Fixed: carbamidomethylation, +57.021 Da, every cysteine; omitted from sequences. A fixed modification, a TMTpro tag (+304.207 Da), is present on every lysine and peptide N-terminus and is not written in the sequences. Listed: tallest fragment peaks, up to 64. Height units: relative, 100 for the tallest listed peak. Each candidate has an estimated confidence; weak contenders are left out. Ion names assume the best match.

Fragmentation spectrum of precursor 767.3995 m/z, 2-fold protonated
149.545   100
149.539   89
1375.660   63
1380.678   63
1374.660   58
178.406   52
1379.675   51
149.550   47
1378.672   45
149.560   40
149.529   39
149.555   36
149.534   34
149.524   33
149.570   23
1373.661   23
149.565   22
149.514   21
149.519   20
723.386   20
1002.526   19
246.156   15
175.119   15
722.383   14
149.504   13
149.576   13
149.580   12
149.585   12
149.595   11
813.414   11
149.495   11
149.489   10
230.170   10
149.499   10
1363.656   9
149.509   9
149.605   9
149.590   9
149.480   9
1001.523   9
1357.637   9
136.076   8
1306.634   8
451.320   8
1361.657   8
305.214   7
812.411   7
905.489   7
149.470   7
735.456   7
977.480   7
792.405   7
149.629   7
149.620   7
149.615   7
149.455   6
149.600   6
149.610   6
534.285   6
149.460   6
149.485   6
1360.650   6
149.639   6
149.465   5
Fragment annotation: 175.119: y1, 534.285: b2, 1001.523: b6, 305.214: whole tag
Likeliest peptide: NDAWLPGEATR
How sure: 85%
Modified residues: only the fixed ones
Calculated monoisotopic mass: 1532.7908 Da
Mass error: -4.1 ppm
Explained intensity: 3%
Source protein: Trafficking protein particle complex subunit 12 (TRAPPC12, Q8WVT3)
Taxon: Homo sapiens
Neutral mass: 1532.784 Da

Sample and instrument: Biological source: Homo sapiens. Sample conditions: strain: HCT116; material: cell lysate; extract: soluble fraction after 48-58 °C heat gradient; multiplexed treatments: water control, O-acetyl-ADP-ribose, ADP-ribose, nicotinamide, NAD, AMP (1 mM each). Proteins were subjected to digestion with trypsin. Instrument: Orbitrap Fusion Lumos, HCD.